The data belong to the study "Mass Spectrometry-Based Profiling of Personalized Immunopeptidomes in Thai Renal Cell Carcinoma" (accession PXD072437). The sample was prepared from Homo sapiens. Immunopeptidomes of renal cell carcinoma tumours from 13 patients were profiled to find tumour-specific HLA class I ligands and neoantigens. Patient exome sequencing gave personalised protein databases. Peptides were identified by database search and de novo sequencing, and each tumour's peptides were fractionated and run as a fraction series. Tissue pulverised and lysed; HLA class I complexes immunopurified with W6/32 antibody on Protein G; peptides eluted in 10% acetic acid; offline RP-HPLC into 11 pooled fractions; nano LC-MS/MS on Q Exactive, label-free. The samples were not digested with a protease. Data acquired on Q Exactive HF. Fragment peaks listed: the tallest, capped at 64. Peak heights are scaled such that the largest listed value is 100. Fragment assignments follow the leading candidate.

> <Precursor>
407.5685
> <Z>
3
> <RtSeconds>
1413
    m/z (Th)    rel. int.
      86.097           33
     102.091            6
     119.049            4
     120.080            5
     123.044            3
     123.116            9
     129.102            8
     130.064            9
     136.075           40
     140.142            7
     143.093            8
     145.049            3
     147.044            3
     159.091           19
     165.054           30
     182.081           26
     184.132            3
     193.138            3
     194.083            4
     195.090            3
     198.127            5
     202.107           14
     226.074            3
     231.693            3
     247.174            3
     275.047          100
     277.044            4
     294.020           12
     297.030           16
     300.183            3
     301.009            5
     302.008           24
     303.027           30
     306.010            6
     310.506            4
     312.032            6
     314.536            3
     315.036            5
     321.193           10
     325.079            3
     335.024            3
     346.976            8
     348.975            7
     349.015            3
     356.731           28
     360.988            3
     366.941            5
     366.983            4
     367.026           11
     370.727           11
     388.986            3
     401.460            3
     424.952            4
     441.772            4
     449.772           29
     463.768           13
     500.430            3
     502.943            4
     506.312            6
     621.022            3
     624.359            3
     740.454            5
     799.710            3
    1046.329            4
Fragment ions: {"immonium L/I": 86.097, "immonium Y": 136.075, "immonium W": 159.091, "y(1)": 182.081, "b(5)++": 321.193, "b(6)++": 370.727, "b(7)++": 463.768, "b(5)-NH3": 624.359, "b(6)": 740.454}
Peptide call: RSRIQVWLY [0.99]
PTMs: none
From protein: Small nuclear ribonucleoprotein E (SNRPE, P62304)
Residues: 28-36
Order taken from the database: R1-Q5